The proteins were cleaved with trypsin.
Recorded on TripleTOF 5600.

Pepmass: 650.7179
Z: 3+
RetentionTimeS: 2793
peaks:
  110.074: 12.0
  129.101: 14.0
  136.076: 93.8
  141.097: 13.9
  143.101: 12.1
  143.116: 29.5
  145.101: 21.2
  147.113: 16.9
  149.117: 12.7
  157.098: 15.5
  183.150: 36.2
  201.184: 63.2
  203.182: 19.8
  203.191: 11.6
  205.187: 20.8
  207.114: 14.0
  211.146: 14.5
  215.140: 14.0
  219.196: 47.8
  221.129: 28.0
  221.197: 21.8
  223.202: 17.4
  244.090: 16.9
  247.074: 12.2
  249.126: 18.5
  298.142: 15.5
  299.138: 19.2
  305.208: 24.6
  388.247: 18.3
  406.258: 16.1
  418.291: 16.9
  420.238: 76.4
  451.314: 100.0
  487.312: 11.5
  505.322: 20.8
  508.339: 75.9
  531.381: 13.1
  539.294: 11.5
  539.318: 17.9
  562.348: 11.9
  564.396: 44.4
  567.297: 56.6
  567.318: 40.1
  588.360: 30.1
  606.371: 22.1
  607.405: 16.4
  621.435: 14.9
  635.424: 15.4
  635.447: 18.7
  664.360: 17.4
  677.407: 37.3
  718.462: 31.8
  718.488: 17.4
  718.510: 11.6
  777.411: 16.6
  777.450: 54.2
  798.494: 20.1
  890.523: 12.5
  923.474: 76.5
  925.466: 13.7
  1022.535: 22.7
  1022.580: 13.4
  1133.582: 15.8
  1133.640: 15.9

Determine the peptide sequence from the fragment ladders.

The precursor, m/z 650.7179 with charge state 3+, has neutral mass 1949.132 Da.

y ladder as read from the C-terminus, with water plus a proton (19.018) as the base:
y1 451.314: +432.296 = K(+304.21)
y2 508.339: +57.025 = G
y3 621.435: +113.096 = L/I
y4 718.488: +97.053 = P
From the end of the y ladder to the whole peptide (MH+): 1231.65 = an unassigned stretch

The b ions, taken from the N-terminus, build up from a proton (1.007):
b1 420.238: +419.231 = D with the terminal +304.21
b2 567.318: +147.080 = F
b3 664.360: +97.042 = P
b4 777.450: +113.090 = L/I
b5 890.523: +113.073 = L/I

Between the cleavages of b 890.523 and y 718.488, by the precursor mass: 342.14 = an unassigned stretch

Together the steps give [+304.2054]-DFPLL<342.14>PLGK[+304.2054], with each open stretch written as its mass. Each L may be isoleucine.

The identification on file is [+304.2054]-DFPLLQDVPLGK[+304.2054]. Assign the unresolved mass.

The gap of 342.14 is QDV, calculated 342.154.
The peptide's calculated mass is 1949.145 Da.

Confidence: 99%
Ion assignments:
- 420.238: b1
- 451.314: y1
- 508.339: y2
- 539.318: a2
- 567.318: b2
- 621.435: y3
- 664.360: b3
- 718.488: y4
- 777.450: b4
- 890.523: b5